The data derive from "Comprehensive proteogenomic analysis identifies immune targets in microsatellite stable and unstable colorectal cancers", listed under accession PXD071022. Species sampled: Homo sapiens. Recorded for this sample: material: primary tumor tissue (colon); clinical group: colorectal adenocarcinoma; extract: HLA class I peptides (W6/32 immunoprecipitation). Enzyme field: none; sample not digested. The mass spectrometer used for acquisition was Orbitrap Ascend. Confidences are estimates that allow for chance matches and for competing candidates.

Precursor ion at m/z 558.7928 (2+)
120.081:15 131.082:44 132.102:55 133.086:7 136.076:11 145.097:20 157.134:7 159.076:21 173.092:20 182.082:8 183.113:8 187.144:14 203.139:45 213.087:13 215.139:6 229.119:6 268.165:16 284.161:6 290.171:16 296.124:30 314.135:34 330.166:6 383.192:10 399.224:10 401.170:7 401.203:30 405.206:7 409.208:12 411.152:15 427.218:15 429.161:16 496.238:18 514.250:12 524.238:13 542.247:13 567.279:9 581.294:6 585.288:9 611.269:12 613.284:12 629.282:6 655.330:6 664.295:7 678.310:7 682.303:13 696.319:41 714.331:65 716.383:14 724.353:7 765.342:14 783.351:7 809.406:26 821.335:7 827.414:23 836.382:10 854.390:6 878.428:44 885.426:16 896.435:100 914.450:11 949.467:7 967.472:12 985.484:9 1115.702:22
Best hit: ATIDPDTISAL
Est. probability: 0.99
Calculated monoisotopic mass: 1115.5710 Da
Precursor error: +0.0 ppm
Intensity explained: 67%
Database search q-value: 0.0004
Protein: Zinc finger protein 143 (ZNF143, P52747)
Protein positions: 174-184
Organism: Homo sapiens
Peak identities:
120.081 15 n/a
131.082 44 internal SA-CO
132.102 55 y1
133.086 7 n/a
136.076 11 n/a
145.097 20 a2
157.134 7 n/a
159.076 21 internal SA
173.092 20 b2
182.082 8 n/a
183.113 8 n/a
187.144 14 internal TI-CO
203.139 45 y2
213.087 13 internal DP
215.139 6 internal TI
229.119 6 internal ID
268.165 16 b3-H2O
284.161 6 n/a
290.171 16 y3
296.124 30 internal PDT-H2O
314.135 34 internal PDT
330.166 6 internal TID
383.192 10 b4-H2O
399.224 10 n/a
401.170 7 n/a
401.203 30 b4
405.206 7 n/a
409.208 12 n/a
411.152 15 n/a
427.218 15 internal TIDP
429.161 16 internal DPDT
496.238 18 n/a
514.250 12 internal PDTIS
524.238 13 n/a
542.247 13 n/a
567.279 9 n/a
581.294 6 n/a
585.288 9 a6
611.269 12 n/a
613.284 12 b6
629.282 6 n/a
655.330 6 n/a
664.295 7 n/a
678.310 7 n/a
682.303 13 n/a
696.319 41 b7-H2O
714.331 65 b7
716.383 14 y7
724.353 7 n/a
765.342 14 n/a
783.351 7 n/a
809.406 26 b8-H2O
821.335 7 n/a
827.414 23 b8
836.382 10 n/a
854.390 6 n/a
878.428 44 n/a
885.426 16 n/a
896.435 100 b9-H2O
914.450 11 b9
949.467 7 n/a
967.472 12 b10-H2O
985.484 9 b10
1115.702 22 n/a